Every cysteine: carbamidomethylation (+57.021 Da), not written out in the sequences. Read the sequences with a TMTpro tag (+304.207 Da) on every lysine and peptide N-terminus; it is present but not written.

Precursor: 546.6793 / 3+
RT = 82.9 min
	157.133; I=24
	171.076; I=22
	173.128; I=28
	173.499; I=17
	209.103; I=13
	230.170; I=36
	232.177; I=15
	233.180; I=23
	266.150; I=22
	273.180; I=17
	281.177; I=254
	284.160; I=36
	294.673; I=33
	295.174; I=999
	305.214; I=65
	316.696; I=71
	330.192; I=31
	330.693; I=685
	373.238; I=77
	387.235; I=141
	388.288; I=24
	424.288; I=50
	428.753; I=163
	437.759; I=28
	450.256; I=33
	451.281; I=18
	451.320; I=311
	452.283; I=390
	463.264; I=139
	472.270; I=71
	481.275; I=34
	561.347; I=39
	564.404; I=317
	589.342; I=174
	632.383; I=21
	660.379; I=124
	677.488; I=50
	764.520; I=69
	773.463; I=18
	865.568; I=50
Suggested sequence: LDVLESLLK (fairly confident)
Modified residues: only the fixed ones | Chemical formula: C63[13C]14H134N12[15N]4O21 | Matched intensity: 17% | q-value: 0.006
Fragment matches: 564.404 y2 | 451.320 y1 | 764.520 y4 | 305.214 tag ion | 677.488 y3

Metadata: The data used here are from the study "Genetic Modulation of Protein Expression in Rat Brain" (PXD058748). Derived from Rattus norvegicus. Sample conditions: material: whole brain. Protease used: trypsin. The spectra come from Orbitrap Fusion, and fragmentation was by HCD.